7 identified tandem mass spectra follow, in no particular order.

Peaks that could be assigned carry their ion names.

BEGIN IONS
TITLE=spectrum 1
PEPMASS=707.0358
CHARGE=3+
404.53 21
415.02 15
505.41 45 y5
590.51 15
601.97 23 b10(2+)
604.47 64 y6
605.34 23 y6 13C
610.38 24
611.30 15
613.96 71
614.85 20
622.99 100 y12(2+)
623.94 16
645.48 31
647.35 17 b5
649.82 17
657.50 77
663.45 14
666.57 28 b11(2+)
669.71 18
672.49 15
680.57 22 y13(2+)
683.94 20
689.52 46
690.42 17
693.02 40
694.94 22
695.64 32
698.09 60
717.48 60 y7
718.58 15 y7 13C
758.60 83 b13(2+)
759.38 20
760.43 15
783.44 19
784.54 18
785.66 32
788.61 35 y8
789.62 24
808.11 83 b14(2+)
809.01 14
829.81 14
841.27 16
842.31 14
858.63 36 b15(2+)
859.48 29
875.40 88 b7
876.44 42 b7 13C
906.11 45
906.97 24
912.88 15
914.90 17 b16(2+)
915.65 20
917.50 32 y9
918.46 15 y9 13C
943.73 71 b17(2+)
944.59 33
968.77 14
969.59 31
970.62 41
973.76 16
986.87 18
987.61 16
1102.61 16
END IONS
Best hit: RFEVDIDPETEAIVTIGSK [0.99]
Molecular formula: C93H151N23O33 | Calculated mass: 2118.0845 Da | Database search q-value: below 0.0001 | Observed mass: 2118.086 Da

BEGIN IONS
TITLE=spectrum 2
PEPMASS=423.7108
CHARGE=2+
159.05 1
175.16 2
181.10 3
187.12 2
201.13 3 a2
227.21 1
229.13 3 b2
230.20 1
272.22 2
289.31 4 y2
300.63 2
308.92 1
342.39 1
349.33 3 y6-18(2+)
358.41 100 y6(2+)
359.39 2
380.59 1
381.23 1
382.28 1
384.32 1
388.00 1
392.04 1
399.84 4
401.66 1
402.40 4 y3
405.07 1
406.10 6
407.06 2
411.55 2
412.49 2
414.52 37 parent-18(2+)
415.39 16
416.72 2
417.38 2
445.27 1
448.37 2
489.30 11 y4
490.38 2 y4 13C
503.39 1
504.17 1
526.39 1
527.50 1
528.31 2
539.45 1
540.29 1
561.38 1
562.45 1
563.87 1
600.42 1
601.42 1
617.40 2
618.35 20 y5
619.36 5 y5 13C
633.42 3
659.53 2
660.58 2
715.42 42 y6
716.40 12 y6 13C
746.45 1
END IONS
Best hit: MPESINR [0.98]
Molecular formula: C34H59N11O12S | Calculated mass: 845.4065 Da | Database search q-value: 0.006 | Observed mass: 845.407 Da

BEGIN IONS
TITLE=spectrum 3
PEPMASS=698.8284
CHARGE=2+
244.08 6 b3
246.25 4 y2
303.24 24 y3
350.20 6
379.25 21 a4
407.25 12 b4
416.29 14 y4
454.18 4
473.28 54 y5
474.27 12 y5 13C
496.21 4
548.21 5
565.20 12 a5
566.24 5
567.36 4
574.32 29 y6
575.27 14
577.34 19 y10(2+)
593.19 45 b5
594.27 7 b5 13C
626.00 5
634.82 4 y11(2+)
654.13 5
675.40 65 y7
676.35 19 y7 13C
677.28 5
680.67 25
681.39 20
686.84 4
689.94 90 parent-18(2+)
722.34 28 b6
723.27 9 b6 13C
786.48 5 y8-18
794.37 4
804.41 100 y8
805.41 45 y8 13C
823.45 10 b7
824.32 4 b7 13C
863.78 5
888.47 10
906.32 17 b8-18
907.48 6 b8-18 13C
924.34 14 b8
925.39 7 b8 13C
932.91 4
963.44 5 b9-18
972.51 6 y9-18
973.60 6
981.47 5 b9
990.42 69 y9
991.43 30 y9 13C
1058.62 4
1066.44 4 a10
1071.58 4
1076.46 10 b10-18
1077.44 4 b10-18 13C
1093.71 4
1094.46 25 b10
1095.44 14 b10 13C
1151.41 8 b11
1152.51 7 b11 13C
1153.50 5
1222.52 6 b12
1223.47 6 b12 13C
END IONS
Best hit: AGDYWETTGLGAR [0.99]
Molecular formula: C61H89N17O21 | Calculated mass: 1395.6419 Da | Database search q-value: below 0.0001 | Observed mass: 1395.642 Da

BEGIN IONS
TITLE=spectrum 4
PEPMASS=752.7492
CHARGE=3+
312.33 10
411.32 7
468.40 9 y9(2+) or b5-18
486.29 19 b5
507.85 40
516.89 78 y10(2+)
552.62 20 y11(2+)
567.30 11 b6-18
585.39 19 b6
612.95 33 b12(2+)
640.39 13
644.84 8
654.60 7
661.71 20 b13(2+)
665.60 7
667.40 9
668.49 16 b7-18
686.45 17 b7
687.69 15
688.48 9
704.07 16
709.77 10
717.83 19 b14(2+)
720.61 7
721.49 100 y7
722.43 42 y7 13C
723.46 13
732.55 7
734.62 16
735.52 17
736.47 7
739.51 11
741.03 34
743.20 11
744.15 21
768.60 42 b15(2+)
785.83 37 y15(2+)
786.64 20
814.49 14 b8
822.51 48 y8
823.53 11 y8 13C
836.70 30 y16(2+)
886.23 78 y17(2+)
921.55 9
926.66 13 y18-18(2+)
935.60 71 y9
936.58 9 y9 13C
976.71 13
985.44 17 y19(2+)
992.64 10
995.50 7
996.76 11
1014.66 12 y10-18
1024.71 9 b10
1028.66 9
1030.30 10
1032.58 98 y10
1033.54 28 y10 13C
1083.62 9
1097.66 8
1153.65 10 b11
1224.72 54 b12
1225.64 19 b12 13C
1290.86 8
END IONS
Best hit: ASEVVVTKPIEAPLTPTSSTTK [0.99]
Molecular formula: C99H170N24O35 | Calculated mass: 2255.2260 Da | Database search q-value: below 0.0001 | Observed mass: 2255.226 Da

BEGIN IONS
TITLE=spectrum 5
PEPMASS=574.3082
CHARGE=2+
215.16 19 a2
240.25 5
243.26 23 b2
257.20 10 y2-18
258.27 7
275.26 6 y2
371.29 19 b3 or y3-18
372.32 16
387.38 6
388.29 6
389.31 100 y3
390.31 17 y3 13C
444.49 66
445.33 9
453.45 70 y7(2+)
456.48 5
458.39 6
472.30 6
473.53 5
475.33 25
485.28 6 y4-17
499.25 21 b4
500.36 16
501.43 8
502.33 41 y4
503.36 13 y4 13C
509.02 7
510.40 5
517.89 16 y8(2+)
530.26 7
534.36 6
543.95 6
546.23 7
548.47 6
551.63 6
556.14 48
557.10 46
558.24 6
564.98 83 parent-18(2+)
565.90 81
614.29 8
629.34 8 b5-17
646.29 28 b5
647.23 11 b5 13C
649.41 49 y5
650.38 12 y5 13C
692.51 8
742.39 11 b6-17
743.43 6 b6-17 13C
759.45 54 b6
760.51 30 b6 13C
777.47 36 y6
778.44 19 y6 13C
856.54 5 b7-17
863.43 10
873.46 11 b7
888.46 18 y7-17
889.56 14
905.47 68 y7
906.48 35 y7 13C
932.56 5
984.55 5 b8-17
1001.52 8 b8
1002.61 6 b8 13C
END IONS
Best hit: IEQQFLNQK [0.99]
Molecular formula: C51H82N14O16 | Calculated mass: 1146.6033 Da | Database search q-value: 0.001 | Observed mass: 1146.602 Da

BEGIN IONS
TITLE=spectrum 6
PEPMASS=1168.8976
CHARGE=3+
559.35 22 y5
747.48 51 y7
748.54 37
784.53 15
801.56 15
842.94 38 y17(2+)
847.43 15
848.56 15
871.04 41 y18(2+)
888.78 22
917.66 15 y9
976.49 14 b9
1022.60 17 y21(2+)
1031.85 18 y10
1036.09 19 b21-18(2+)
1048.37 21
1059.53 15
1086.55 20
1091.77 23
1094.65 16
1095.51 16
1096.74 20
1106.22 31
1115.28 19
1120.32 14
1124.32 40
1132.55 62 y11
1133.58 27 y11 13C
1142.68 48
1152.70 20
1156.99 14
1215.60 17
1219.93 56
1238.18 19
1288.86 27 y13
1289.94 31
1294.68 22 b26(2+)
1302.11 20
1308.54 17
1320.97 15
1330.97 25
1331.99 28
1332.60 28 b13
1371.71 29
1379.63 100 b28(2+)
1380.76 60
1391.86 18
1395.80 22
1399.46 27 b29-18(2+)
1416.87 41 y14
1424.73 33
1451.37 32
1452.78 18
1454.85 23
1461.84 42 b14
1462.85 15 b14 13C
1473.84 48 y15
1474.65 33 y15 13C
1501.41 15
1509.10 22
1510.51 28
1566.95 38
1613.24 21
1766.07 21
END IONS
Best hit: TAGHPEYGYADGIETTTGPLGQGVTNAVGMAIAER [0.90]
Molecular formula: C150H234N42O53S | Calculated mass: 3503.6627 Da | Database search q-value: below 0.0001 | Observed mass: 3503.671 Da

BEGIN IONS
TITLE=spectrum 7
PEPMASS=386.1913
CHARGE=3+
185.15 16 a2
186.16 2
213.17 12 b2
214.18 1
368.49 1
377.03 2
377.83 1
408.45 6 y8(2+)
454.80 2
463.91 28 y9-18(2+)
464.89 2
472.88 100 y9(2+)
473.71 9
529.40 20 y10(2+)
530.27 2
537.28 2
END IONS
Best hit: VIESASGNHDK [0.90]
Molecular formula: C47H77N15O19 | Calculated mass: 1155.5520 Da | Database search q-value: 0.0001 | Observed mass: 1155.552 Da

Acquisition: The study's record names Bathymodiolus thermophilus and Bathymodiolus azoricus. Recorded for this sample: material: gill tissue. The digest was prepared with trypsin. The fragment scans are low resolution (about ±0.5 m/z).